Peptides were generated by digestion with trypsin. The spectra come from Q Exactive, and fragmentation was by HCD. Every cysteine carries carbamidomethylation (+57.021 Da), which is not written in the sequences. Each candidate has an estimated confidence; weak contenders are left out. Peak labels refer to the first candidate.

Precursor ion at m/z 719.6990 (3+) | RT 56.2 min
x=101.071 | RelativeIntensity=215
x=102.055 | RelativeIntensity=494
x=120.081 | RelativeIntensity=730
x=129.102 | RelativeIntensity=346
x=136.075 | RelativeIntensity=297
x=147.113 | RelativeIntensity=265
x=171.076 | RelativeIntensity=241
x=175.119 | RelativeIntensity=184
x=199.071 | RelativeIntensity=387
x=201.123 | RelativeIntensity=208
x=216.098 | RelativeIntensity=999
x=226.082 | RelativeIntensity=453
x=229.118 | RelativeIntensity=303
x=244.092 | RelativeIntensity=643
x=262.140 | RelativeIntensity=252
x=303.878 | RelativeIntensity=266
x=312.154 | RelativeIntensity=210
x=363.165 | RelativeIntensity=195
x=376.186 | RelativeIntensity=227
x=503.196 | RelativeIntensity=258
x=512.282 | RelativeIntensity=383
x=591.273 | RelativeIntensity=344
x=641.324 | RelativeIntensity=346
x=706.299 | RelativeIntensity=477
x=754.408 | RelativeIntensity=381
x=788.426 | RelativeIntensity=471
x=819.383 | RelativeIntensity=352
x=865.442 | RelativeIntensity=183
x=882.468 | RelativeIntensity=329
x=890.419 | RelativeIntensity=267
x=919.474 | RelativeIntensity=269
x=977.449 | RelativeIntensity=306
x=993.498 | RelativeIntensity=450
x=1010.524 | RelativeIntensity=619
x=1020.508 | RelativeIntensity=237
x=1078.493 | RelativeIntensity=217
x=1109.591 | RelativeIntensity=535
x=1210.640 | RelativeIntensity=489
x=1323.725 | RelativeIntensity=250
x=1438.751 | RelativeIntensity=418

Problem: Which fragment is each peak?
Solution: 101.071 [immonium Q], 102.055 [immonium E], 120.081 [immonium F], 129.102 [y1-H2O], 147.113 [y1], 201.123 [internal TV], 216.098 [a2], 226.082 [b2-H2O], 229.118 [internal LD], 244.092 [b2], 262.140 [y2], 363.165 [internal NTF], 376.186 [internal FLD], 512.282 [y4], 641.324 [y5], 754.408 [y6], 865.442 [y7-NH3], 882.468 [y7], 993.498 [y8-NH3], 1010.524 [y8], 1109.591 [y9], 1210.640 [y10], 1323.725 [y11], 1438.751 [y12]

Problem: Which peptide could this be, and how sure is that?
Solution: NENTFLDLTVQQIEHLN[Deamidated]K (confidence 99%)

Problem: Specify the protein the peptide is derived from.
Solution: UTP--glucose-1-phosphate uridylyltransferase (UGP2, Q16851), residues 134 to 151.

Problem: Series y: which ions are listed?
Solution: y1, y2, y4, y5, y6, y7, y8, y9, y10, y11 and y12.